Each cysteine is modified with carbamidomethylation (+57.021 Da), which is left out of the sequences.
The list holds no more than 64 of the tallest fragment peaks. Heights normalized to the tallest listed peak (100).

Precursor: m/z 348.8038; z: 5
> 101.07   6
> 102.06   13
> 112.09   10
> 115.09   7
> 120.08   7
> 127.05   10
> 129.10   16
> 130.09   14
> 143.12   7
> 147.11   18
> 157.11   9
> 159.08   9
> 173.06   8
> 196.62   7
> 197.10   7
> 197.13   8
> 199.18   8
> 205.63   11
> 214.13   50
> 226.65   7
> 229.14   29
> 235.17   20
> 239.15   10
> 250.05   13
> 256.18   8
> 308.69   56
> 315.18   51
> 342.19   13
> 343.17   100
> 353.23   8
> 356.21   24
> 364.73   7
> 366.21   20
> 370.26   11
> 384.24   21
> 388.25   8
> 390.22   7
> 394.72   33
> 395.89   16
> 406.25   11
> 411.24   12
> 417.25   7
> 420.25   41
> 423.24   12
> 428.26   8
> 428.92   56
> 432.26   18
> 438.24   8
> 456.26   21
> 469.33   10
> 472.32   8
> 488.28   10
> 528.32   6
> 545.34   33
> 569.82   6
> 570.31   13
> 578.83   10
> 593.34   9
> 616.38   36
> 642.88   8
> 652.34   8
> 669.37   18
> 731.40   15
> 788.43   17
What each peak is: 147.11 y1 +K | 432.26 y3 +RE | 545.34 y4 +L | 616.38 y5 +A | 308.69 y5^2+ | 731.40 y6 +D | 366.21 y6^2+ | 788.43 y7 +G | 394.72 y7^2+ | 593.34 y10^2+ +RQI | 395.89 y10^3+ | 642.88 y11^2+ +V | 428.92 y11^3+ | 214.13 b2 +RG | 343.17 b3 +E | 456.26 b4 +I | 356.21 b6^2+ +VR | 420.25 b7^2+ +Q | 129.10 y1-H2O | 130.09 y1-NH3 | 528.32 y4-NH3 | 197.10 b2-NH3 | 411.24 b7-H2O^2+ | 315.18 a3 | 428.26 a4 | 173.06 int GD | 256.18 int VR | 384.24 int VRQ | 101.07 imm(Q) | 102.06 imm(E) | 112.09 imm(R-NH3)
Rank 1: RGEIVRQIGDALREK
Chance of being right: 0.99
Elemental formula: C73H130N26O23
Explained intensity: 69%
Bond coverage: 12 of 14
Observed mass: 1738.983 Da
Residues the ladder does not order: R1-G2, R13-E14

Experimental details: The sample derives from Homo sapiens. Sample conditions: method: Q Exactive, LC-MS/MS. The proteins underwent trypsin digestion. Fragment ions were generated by HCD.